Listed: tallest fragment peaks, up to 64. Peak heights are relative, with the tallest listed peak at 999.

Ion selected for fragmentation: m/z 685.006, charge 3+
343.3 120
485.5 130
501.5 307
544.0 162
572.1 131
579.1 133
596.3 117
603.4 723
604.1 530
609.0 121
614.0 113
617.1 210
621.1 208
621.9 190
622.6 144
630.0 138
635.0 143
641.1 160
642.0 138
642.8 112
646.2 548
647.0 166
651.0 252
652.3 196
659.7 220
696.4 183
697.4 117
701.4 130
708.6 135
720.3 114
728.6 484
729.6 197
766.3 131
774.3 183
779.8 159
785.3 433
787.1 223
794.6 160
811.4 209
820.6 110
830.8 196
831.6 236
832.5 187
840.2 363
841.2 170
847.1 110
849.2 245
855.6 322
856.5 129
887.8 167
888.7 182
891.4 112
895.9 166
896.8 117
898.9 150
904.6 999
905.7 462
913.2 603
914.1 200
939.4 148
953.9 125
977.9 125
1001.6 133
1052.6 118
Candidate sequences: {"VEQQLHEHLQDAMSFLK": 0.90}
PTMs: none
Theoretical neutral mass: 2052.0099 Da
Protein's organism: Mus musculus
Residues whose order the peaks leave open: V1-E2, H6-H8, A12-L16
Identified fragments:
b8 2+	501.5
y6	696.4
y12 2+	728.6
y13 2+	785.3
y7	811.4
y14 2+	849.2
y15 2+	913.2
y8	939.4
b16 2+	953.9
b8	1001.6
y9	1052.6

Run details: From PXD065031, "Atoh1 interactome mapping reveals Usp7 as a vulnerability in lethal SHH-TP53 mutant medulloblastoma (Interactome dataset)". The sample derives from Mus musculus. Experimental condition: material: SHH medulloblastoma tumor; health: SHH medulloblastoma; extract: Flag/HA tandem affinity purification, on-bead trypsin digest. The digestion used trypsin. How were the spectra acquired? On LTQ Orbitrap Velos, using CID. Fragment tolerance: 0.5 m/z.